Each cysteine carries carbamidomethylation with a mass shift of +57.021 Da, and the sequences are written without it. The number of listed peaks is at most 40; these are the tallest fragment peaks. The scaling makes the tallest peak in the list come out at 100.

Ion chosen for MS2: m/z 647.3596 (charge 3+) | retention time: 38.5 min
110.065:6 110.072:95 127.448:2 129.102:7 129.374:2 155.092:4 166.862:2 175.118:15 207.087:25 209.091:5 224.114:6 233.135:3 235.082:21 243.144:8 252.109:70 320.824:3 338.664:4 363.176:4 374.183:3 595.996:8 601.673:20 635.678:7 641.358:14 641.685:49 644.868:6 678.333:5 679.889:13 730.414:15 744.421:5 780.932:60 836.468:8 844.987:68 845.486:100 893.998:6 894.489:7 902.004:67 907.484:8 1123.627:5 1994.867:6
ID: HNKTTAQVLIRFPMQR
Posterior probability: 0.90
Molecular formula: C85H142N28O22S | Error: -0.2 ppm | Bonds covered: 7 of 15 | From protein: Aldo-keto reductase family 1 member B1 (AKR1B1, P15121) | Species: Homo sapiens | Precursor neutral mass: 1939.057 Da | Residues the ladder does not order: A6-R11, F12-Q15
Annotation:
mz,ion
845.486,y14²⁺ iso1
110.072,H immonium
252.109,b2
844.987,y14²⁺
902.004,y15²⁺
780.932,y13²⁺
641.685,precursor-NH3³⁺
235.082,b2-NH3
601.673,y15³⁺
730.414,y12²⁺
175.118,y1
641.358,precursor-H2O³⁺
679.889,y11²⁺
836.468,y14-NH3²⁺
243.144,internal-NK
224.114,a2
678.333,y5
363.176,b3-NH3

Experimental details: The sample material stems from Homo sapiens. The proteins were cleaved with trypsin. For these spectra the fragmentation method was HCD.